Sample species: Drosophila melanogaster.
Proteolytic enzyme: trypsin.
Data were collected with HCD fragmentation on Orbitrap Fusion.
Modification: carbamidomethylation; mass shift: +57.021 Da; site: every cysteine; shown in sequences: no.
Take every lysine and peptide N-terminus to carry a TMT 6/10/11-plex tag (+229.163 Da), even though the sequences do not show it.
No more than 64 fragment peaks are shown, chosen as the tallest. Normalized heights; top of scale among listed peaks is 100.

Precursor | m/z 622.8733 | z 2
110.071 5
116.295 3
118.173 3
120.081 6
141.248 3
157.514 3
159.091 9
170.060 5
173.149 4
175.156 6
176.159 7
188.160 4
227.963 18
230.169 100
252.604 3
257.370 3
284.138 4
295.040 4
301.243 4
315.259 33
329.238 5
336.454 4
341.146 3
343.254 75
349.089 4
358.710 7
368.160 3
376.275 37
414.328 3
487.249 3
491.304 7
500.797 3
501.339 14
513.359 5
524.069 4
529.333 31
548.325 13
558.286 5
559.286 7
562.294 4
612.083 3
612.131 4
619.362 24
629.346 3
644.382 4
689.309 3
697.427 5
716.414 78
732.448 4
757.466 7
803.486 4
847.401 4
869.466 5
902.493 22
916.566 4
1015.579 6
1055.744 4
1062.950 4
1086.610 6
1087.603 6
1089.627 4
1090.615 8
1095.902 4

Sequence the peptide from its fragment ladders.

Converting the precursor at m/z 622.8733 (2+) to neutral mass gives 1243.732 Da.

Beginning at water plus a proton (19.018), read the y ions from the C-terminus:
y1 376.275: +357.257 = K(+229.16)
y2 491.304: +115.029 = D
y3 548.325: +57.021 = G
y4 619.362: +71.037 = A
y5 716.414: +97.052 = P
y6 902.493: +186.079 = W
MH+ - last y ion: 342.25 = L/I with the terminal +229.16

b ladder from the N-terminus, baseline proton = 1.007:
b1 343.254: +342.247 = L/I with the terminal +229.16
b2 529.333: +186.079 = W
b4 697.427: +168.094 = a gap that fits A + P (order open)
b6 869.466: +172.039 = a gap that fits D + G (order open)
Gap from the last b ion to MH+ - H2O: 357.26 = K(+229.16)

For the matched peptide, LWPAGDK, the calculated mass is 1243.733 Da. The ladders do not distinguish L from I.

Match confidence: high, 99%
Ion assignments:
230.169 tag ion
716.414 y5
343.254 b1
376.275 y1
315.259 a1
529.333 b2
619.362 y4
902.493 y6
501.339 a2
548.325 y3
159.091 imm(W)
491.304 y2
358.710 y5++
697.427 b4
869.466 b6
284.138 int(WP)
341.146 int(PAGD)